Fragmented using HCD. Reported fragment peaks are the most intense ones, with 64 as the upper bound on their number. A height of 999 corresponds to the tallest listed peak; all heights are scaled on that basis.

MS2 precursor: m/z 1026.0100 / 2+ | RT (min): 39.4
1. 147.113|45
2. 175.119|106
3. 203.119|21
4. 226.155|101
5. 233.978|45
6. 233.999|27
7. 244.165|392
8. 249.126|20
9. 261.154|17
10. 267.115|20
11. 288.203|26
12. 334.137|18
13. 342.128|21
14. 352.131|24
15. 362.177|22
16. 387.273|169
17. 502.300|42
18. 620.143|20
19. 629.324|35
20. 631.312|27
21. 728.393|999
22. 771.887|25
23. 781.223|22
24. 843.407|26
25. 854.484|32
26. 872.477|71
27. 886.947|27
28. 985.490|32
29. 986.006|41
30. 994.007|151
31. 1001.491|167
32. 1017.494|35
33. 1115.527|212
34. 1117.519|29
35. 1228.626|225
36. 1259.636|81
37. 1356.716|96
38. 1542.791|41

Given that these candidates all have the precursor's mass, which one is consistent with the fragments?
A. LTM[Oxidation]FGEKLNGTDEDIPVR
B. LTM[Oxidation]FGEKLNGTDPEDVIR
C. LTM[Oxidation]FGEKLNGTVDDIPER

LTM[Oxidation]FGEKLNGTDPEDVIR (B). Per candidate, the matched b and y ions number 10 for A, 13 for B and 10 for C.

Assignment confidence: 0.99
Ion assignments: {"728.393": "y6", "1228.626": "y11", "1115.527": "y10", "387.273": "y3", "1001.491": "y9", "994.007": "parent-CH4SO^2", "175.119": "y1", "1356.716": "y12", "1259.636": "b12-CH4SO", "502.300": "y4", "1542.791": "y14", "1017.494": "parent-NH3^2", "631.312": "b6-CH4SO", "288.203": "y2", "843.407": "y7", "771.887": "y14^2", "352.131": "internal M[Oxidation]FG", "362.177": "b3", "342.128": "internal DPE", "334.137": "internal FGE"}